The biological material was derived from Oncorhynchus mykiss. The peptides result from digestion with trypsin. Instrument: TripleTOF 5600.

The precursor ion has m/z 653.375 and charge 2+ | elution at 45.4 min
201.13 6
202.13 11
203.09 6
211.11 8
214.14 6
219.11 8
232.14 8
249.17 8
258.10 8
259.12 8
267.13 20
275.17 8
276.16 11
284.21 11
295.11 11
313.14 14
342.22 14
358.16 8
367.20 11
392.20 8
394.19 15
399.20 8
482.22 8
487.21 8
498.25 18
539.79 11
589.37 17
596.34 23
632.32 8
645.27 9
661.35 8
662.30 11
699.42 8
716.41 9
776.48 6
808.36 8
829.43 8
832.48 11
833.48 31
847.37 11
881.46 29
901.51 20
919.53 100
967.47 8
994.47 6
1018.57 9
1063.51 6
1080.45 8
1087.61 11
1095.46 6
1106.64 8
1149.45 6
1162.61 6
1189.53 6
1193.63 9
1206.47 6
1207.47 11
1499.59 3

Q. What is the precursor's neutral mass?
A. The neutral mass is 1304.735 Da, from (m/z − 1.00728) × 2.

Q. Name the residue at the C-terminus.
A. The residue is arginine (R).

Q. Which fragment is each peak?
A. 276.16 (y2), 589.37 (y5), 832.48 (y8), 919.53 (y9), 1018.57 (y10), 201.13 (b2), 901.51 (y9-H2O), 1087.61 (y11-H2O)

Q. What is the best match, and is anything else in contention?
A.
- LSSVSGSVIISTR 99%

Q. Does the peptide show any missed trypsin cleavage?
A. No missed sites.